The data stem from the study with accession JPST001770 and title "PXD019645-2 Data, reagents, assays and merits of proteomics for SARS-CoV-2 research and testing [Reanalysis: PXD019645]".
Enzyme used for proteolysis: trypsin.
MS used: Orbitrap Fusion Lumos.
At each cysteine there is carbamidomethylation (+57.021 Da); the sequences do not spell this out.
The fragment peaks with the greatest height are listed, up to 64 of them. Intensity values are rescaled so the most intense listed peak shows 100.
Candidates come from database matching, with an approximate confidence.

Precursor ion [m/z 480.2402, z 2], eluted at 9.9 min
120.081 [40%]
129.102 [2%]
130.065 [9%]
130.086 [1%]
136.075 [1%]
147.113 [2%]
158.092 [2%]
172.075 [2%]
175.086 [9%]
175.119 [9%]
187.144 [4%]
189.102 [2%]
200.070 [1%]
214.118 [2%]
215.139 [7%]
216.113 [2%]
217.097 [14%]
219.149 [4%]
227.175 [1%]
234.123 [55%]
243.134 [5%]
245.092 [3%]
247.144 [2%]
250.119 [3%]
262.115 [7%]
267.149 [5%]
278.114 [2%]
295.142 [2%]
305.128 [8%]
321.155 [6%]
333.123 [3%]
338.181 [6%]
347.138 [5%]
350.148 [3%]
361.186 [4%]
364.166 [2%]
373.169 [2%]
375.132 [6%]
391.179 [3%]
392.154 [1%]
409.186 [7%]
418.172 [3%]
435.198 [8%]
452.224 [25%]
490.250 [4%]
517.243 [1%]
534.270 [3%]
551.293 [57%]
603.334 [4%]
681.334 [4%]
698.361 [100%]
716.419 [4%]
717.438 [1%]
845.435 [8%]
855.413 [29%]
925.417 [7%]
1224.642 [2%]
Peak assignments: 120.081: imm(F), 136.075: imm(Y), 158.092: y1-NH3, 175.119: y1, 214.118: internal VN, 219.149: internal FV-CO, 234.123: a2, 245.092: b2-NH3, 247.144: internal FV, 250.119: internal NY-CO, 262.115: b2, 267.149: internal FF-CO, 278.114: internal NY, 295.142: internal FF, 321.155: y2-NH3, 338.181: y2, 361.186: internal FVN, 391.179: b3-H2O, 409.186: b3, 435.198: y3-NH3, 452.224: y3, 534.270: y4-NH3, 551.293: y4, 681.334: y5-NH3, 698.361: y5, 845.435: y6
Ranking:
  NFFVNYR - high
Mods: none; Calculated mass: 958.4661 Da; Error: -0.3 ppm; Share of listed intensity explained: 72%; Bond coverage: 6 of 6; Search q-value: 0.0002; Neutral mass: 958.466 Da; Order taken from the database: none